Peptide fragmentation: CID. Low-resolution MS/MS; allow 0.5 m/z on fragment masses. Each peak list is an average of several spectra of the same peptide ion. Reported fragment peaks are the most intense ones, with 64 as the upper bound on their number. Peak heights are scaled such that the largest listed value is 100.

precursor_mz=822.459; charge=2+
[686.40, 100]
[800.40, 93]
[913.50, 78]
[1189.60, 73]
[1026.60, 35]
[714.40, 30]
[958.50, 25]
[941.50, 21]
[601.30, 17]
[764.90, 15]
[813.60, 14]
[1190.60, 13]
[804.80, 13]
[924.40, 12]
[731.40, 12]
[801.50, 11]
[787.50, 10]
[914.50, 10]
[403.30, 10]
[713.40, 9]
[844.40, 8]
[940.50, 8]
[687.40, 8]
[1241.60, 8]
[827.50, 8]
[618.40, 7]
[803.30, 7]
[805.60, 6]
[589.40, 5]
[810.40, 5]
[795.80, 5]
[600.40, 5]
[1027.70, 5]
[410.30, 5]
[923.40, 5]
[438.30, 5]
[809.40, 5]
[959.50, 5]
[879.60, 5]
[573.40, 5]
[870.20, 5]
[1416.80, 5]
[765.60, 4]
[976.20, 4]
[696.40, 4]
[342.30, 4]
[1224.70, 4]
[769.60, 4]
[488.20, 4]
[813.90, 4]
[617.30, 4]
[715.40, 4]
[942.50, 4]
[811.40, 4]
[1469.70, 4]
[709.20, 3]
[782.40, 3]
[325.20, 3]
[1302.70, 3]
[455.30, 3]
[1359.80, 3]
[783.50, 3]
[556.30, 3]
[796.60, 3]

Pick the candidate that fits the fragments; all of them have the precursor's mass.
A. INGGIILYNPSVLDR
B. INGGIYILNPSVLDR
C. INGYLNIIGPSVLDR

B: INGGIYILNPSVLDR. Number of matched b and y ions: 16 for A, 20 for B and 10 for C.

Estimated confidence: 0.99
Fragment assignments:
* 325.20 = b4-NH3
* 342.30 = b4
* 403.30 = y3
* 438.30 = b5-NH3
* 455.30 = b5
* 589.40 = y5
* 600.40 = b6-H2O
* 601.30 = b6-NH3
* 618.40 = b6
* 686.40 = y6
* 687.40 = y6 iso1
* 713.40 = b7-H2O
* 714.40 = b7-NH3
* 715.40 = b7-NH3 iso1
* 731.40 = b7
* 782.40 = y7-H2O
* 800.40 = y7
* 801.50 = y7 iso1
* 813.60 = prec-H2O^2+
* 827.50 = b8-NH3
* 844.40 = b8
* 913.50 = y8
* 914.50 = y8 iso1
* 940.50 = b9-H2O
* 941.50 = b9-NH3
* 942.50 = b9-NH3 iso1
* 958.50 = b9
* 959.50 = b9 iso1
* 1026.60 = y9
* 1027.70 = y9 iso1
* 1189.60 = y10
* 1190.60 = y10 iso1
* 1224.70 = b12-NH3
* 1241.60 = b12
* 1302.70 = y11
* 1359.80 = y12
* 1416.80 = y13
* 1469.70 = b14